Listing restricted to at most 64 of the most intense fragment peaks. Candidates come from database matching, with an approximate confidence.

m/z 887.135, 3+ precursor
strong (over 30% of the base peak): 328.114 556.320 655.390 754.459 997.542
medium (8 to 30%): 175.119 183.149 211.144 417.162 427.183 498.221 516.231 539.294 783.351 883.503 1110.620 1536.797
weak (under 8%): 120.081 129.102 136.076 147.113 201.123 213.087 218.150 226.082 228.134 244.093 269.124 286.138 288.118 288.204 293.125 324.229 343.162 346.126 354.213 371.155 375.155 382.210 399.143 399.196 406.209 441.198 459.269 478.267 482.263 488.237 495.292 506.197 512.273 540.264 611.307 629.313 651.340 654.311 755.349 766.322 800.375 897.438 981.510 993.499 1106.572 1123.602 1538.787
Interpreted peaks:
ion	m/z
y1 +R	175.119
y2 +I	288.204
y4 +GN	459.269
y5 +P	556.320
y6 +V	655.390
y7 +V	754.459
y8 +E	883.503
y9 +N	997.542
y10 +L	1110.620
y14	1536.797
b3 +ETD	346.126
b4 +A	417.162
b5 +V	516.231
b6 +L	629.313
b8 +GN	800.375
b9 +P	897.438
b11 +IL	1123.602
y5-17	539.294
b2-18	213.087
b3-18	328.114
b5-18	498.221
b6-18	611.307
b8-17	783.351
b10-17	993.499
b11-17	1106.572
a5	488.237
PI-28 internal	183.149
PI internal	211.144
NE-18 internal	226.082
LN internal	228.134
NE internal	244.093
GNP internal	269.124
DAV internal	286.138
TDA internal	288.118
PIL internal	324.229
NEV internal	343.162
LGNP internal	382.210
PDDV internal	427.183
LPDD internal	441.198
PDDVL internal	540.264
PILPDD internal	651.340
PDDVLN internal	654.311
Possible peptides:
  ETDAVLGNPILPDDVLNEVVPGNIR	0.99
Molecular formula: C116H191N31O40
Calculated monoisotopic mass: 2658.3865 Da
Bond coverage: 16 of 24
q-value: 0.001
Order not fixed by the main ion series: E1-D3, G7-N8, P12-V15, G22-N23

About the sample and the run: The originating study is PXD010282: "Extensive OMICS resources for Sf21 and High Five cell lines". Species in the dataset: Spodoptera frugiperda and Trichoplusia ni. Recorded for this sample: strain: Sf21; material: cells; extract: tryptic peptides, high pH reversed-phase prefractionated; method: MaxQuant Andromeda peak list, HCD FTMS. The peptides result from digestion with trypsin. Peaks come from MaxQuant's processed lists, in which most multiply charged fragments are given as 1+.